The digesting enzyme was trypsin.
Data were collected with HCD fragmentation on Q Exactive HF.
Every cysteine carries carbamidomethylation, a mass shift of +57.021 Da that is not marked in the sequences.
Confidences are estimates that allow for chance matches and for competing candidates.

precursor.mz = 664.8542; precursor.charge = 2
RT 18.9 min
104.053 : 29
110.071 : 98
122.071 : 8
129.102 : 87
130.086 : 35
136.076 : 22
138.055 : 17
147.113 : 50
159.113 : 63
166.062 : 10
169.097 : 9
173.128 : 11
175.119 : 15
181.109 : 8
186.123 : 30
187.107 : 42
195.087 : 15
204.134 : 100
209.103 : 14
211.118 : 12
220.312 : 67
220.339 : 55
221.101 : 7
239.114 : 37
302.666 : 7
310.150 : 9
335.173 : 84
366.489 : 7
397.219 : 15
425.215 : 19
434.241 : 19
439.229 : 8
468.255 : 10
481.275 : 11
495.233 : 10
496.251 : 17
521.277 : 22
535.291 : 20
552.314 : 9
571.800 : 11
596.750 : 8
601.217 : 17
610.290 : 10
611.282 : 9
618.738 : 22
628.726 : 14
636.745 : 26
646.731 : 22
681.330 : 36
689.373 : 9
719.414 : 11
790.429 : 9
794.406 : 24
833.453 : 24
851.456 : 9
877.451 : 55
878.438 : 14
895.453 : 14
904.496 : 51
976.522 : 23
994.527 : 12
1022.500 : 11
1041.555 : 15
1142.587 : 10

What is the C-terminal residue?
Lysine [K].

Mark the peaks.
Imm-M: 104.053
Imm-H: 110.071
y1-H2O: 129.102
y1-NH3: 130.086
y1: 147.113
a2: 159.113
b2-H2O: 169.097
internal-HA-CO: 181.109
y2-H2O: 186.123
b2: 187.107
y2: 204.134
internal-HA: 209.103
internal-TH-CO: 211.118
internal-TH-H2O: 221.101
internal-TH: 239.114
internal-THA: 310.150
y3: 335.173
a4: 397.219
b4: 425.215
y4: 434.241
b9-H2O++: 439.229
a5: 468.255
b5: 496.251
y10++: 521.277
y5: 535.291
y11++: 571.800
b6: 610.290
b7: 681.330
y7: 719.414
b8: 794.406
y8: 833.453
b9-H2O: 877.451
b9-NH3: 878.438
b9: 895.453
y9: 904.496
b10-H2O: 976.522
b10: 994.527
y10: 1041.555
y11: 1142.587

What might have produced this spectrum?
1. SVTHANALTVMGK | almost certain